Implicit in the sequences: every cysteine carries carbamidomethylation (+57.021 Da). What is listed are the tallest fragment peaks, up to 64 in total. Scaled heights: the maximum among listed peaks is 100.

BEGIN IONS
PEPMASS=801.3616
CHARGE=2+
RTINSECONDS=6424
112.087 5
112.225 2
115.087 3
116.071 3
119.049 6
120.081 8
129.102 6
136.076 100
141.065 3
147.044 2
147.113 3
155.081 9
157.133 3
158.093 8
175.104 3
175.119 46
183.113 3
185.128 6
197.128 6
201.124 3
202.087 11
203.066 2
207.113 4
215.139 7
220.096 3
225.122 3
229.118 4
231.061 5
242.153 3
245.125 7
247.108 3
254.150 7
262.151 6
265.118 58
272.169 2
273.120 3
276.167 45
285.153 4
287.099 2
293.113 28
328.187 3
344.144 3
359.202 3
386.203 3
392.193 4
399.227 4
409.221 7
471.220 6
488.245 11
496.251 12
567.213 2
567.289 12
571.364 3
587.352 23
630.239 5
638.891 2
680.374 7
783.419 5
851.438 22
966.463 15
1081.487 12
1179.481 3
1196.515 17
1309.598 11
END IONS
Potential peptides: {"YELDDDGNLASFSR": "almost certain"}
Elemental formula: C68H100N18O27
Monoisotopic mass: 1600.7005 Da
Matched intensity: 67%
Bonds covered: 11 of 13
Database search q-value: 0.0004
Source protein: Uncharacterized protein (CHLRE_09g387912v5, A0A2K3DDV8)
Residues: 273-286
Protein's organism: Chlamydomonas reinhardtii
Observed mass: 1600.709 Da
Stretches of unproven order: Y1-E2, G7-N8
What each peak is: immonium R-NH3 (112.087) | immonium F (120.081) | immonium Y (136.076) | int LA-CO (157.133) | y1-NH3 (158.093) | y1 (175.119) | int LA (185.128) | int LD-CO (201.124) | int DD-CO (203.066) | int LD (229.118) | int DD (231.061) | y2-NH3 (245.125) | y2 (262.151) | a2 (265.118) | int GNL (285.153) | int DGN (287.099) | b2 (293.113) | int LDD (344.144) | int NLAS (386.203) | y3-NH3 (392.193) | y3 (409.221) | y4 (496.251) | y5 (567.289) | y6 (680.374) | y8 (851.438) | y9 (966.463) | y10 (1081.487) | y11-NH3 (1179.481) | y11 (1196.515) | y12 (1309.598)

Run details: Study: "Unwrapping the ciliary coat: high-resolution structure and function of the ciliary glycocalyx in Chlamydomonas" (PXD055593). Species: Chlamydomonas reinhardtii. Recorded for this sample: strain: M32; genotype: wild type; material: isolated cilia. Proteins were subjected to digestion with trypsin. MS instrument: Q Exactive HF | fragmentation: HCD.